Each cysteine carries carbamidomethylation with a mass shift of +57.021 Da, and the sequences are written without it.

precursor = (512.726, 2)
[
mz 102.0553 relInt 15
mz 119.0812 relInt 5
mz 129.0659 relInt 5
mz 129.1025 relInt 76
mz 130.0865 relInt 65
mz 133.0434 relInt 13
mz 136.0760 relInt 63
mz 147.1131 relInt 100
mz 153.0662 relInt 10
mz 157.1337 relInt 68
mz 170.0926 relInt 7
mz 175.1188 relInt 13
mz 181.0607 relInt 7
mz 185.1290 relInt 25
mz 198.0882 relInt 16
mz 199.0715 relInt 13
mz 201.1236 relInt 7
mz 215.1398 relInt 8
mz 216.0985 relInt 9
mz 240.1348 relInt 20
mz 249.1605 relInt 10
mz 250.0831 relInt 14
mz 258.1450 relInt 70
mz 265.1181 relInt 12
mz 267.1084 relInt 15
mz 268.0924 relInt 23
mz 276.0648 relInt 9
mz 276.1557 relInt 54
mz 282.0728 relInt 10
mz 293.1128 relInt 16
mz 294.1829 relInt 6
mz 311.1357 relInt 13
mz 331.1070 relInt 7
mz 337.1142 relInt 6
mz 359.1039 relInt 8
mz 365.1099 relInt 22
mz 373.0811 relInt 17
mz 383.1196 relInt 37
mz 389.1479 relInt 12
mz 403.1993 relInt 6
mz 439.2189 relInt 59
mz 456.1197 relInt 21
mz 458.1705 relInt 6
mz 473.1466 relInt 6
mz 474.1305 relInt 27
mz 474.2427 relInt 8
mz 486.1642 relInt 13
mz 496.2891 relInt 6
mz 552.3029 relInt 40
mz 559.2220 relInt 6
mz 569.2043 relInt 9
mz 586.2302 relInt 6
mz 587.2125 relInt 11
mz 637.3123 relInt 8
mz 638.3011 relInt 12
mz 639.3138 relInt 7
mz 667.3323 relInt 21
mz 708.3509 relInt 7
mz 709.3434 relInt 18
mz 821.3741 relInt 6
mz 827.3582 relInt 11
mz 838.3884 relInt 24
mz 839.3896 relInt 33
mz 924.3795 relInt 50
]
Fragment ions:
y1 147.1131
y1-H2O 129.1025
y2-H2O 258.1450
y1-NH3 130.0865
immonium Y 136.0760
y3 439.2189
y2 276.1557
y7-NH3 924.3795
y4 552.3029
b4-NH3 456.1197
y5 667.3323
int(YE) 293.1128
b2 198.0882
immonium E 102.0553
immonium C(cam) 133.0434
int(CDL) 389.1479
int(YE-CO) 265.1181
y6 827.3582
b5-NH3 569.2043
int(CD) 276.0648
a2 170.0926
b2-NH3 181.0607
b4 473.1466
b5 586.2302
Hits:
1. T(-18.01)NCDLYEK - very likely, 85%
Modifications: dehydration on T1
Intensity explained: 57%
Cleavages seen: 6 of 7
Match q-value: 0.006
Protein match: Albumin (Alb, P07724)
Position in protein: 414-421
Neutral mass: 1023.437 Da
Residues the ladder does not order: T1-N2

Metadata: Species in the dataset: Homo sapiens and Mus musculus. The enzyme used for digestion was trypsin. Precursors were fragmented using HCD.